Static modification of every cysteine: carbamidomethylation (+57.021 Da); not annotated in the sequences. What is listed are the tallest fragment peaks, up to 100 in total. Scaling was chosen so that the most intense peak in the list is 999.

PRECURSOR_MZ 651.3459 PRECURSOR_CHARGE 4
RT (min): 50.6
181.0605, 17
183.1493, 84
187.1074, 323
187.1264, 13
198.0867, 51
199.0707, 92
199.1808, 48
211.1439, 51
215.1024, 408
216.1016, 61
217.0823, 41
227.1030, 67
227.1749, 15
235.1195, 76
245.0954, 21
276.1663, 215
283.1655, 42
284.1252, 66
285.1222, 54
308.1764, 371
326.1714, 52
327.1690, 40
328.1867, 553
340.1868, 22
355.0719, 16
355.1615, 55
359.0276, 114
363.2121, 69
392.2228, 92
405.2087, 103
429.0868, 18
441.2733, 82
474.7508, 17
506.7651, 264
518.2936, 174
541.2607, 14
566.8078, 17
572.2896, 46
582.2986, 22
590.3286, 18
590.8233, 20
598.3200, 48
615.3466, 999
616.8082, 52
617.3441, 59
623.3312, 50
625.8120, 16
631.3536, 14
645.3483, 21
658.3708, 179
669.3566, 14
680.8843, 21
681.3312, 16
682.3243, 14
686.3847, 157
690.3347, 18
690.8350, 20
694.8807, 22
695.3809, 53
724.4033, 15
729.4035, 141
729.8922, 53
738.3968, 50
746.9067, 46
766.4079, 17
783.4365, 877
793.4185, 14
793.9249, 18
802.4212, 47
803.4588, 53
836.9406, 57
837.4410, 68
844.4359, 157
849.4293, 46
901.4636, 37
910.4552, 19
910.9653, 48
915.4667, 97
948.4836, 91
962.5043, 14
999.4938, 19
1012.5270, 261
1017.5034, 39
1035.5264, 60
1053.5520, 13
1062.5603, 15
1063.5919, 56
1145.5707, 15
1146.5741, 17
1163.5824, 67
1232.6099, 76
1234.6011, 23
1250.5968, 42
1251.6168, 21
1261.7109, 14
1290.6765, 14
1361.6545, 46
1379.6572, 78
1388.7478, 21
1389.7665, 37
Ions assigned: 615.3466 [y5]; 783.4365 [y7]; 328.1867 [b3]; 215.1024 [b2]; 308.1764 [y5(2+)]; 187.1074 [a2]; 276.1663 [y2]; 518.2936 [y4]; 686.3847 [y6]; 405.2087 [y3]; 392.2228 [y7(2+)]; 199.0707 [internal-SE-H2O]; 183.1493 [internal-LP-CO]; 441.2733 [b4]; 235.1195 [internal-PH]; 363.2121 [internal-PHK]; 837.4410 [b15-H2O(2+) iso1]; 227.1030 [internal-PE]; 836.9406 [b15-H2O(2+)]; 1063.5919 [b9]; 729.8922 [b13-NH3(2+)]; 326.1714 [internal-PEV]; 211.1439 [internal-LP]; 623.3312 [internal-PHKPY]; 738.3968 [b13(2+)]; 598.3200 [y5-NH3]; 199.1808 [internal-LL-CO]; 802.4212 [b14(2+)]; 217.0823 [internal-SE]; 901.4636 [b16-H2O(2+)]; 340.1868 [internal-PLE]; 694.8807 [b12(2+)]; 1388.7478 [b12]; 645.3483 [b11(2+)]; 910.4552 [b16(2+)]; 793.9249 [b14-H2O(2+) iso1]; 766.4079 [y7-NH3]; 227.1749 [internal-LL]; 541.2607 [internal-PEVSQ]; 669.3566 [y6-NH3]; 793.4185 [b14-H2O(2+)]
Interpretation: DVLLPHKPYPEVSQSEPAPLETR
Match probability: 99%
Formula: C117H184N30O37 | Neutral mass: 2601.354 Da | Residues the ladder does not order: D1-V2, P5-Y9, P10-E11, S15-E16, T22-R23
Another precursor seems to contribute: SAMPADAPLCLR, charge 2, m/z 651.32; its peaks: 658.3708 [y5]; 729.4035 [y6]; 844.4359 [y7]; 915.4667 [y8]; 1012.5270 [y9]

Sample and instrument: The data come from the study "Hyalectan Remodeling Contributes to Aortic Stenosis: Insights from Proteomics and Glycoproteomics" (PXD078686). Sample: Homo sapiens. Cleavage enzyme: trypsin. Fragmentation was carried out by HCD, with Q Exactive HF as the instrument.